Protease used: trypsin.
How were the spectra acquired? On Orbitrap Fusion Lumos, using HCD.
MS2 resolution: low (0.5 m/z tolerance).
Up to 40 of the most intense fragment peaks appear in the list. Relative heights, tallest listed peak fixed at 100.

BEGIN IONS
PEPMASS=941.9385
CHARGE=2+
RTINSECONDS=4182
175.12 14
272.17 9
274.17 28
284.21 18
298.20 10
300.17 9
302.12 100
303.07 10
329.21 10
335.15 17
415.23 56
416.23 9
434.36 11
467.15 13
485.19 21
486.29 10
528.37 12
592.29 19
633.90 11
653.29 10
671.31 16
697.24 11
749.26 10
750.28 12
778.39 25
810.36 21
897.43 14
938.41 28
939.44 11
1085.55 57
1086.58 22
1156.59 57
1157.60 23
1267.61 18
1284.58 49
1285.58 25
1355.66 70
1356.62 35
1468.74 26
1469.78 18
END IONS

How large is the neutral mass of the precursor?
The calculation (m/z − 1.00728) × 2 returns 1881.862 Da.

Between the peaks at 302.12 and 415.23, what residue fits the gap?
The residue matching the gap of 113.11 is leucine or isoleucine (L/I), residue mass 113.08.

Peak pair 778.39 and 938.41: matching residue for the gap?
Gap: 160.02 | Match: cysteine (C) with carbamidomethylation | Residue mass: 160.03

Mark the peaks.
175.12 [y1 +R] | 335.15 [y2 +C(cam)] | 434.36 [y3 +V] | 592.29 [y5 +SA] | 778.39 [y7 +GE] | 938.41 [y8 +C(cam)] | 1085.55 [y9 +F] | 1156.59 [y10 +A] | 1284.58 [y11 +Q] | 1355.66 [y12 +A] | 1468.74 [y13 +L] | 302.12 [b2 +DW] | 415.23 [b3 +L] | 528.37 [b4 +L] | 1267.61 [y11-NH3] | 633.90 [y11-H2O^2] | 284.21 [b2-H2O] | 274.17 [a2] | 939.44 [y8 M+1] | 1086.58 [y9 M+1] | 1157.60 [y10 M+1] | 1285.58 [y11 M+1] | 1356.62 [y12 M+1] | 1469.78 [y13 M+1]

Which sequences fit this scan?
DWLLAQAFC(cam)GESAVC(cam)R
Assignment confidence: very high

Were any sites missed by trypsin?
The peptide contains none.